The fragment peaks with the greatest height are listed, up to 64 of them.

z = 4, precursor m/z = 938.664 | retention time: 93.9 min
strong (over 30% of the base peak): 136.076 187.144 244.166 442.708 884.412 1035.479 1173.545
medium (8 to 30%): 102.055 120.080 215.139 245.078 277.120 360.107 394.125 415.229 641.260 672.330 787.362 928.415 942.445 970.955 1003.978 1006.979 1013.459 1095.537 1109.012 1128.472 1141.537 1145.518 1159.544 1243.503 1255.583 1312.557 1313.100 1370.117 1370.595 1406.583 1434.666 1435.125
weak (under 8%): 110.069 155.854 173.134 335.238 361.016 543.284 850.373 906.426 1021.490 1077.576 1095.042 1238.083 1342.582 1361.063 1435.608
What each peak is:
| m/z | ion |
|---|---|
| 102.06 | Imm-E |
| 110.07 | Imm-H |
| 120.08 | Imm-F |
| 136.08 | Imm-Y |
| 187.14 | a2 |
| 215.14 | b2 |
| 244.17 | y2 |
| 245.08 | int(DE) |
| 277.12 | int(EF) |
| 394.13 | int(YDD) |
| 415.23 | y4 |
| 442.71 | y8 2+ |
| 543.28 | y5 |
| 672.33 | y6 |
| 787.36 | y7 |
| 884.41 | y8 |
| 906.43 | b16 2+ |
| 970.96 | b17 2+ |
| 1013.46 | y9 |
| 1035.48 | b18 2+ |
| 1095.54 | b10 |
| 1109.01 | b19 2+ |
| 1128.47 | y10 |
| 1173.55 | b20 2+ |
| 1243.50 | y11 |
| 1312.56 | b22 2+ |
| 1370.12 | b23 2+ |
| 1406.58 | y12 |
Candidate peptides:
1) TLVGVSH[+57.0215]TNEEVRNM[+15.9949]AEEFEYDDEPDEQGNPK - 0.25
2) TLVGVSHTNE[+57.0215]EVRNM[+15.9949]AEEFEYDDEPDEQGNPK - 0.05
The doubt is over which residue is modified.
Precursor neutral mass: 3750.627 Da

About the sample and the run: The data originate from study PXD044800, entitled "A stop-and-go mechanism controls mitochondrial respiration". The sample material stems from Saccharomyces cerevisiae. Conditions of this sample: material: mitochondria. Protease for the digest: trypsin. Spectra from Orbitrap Exploris 480.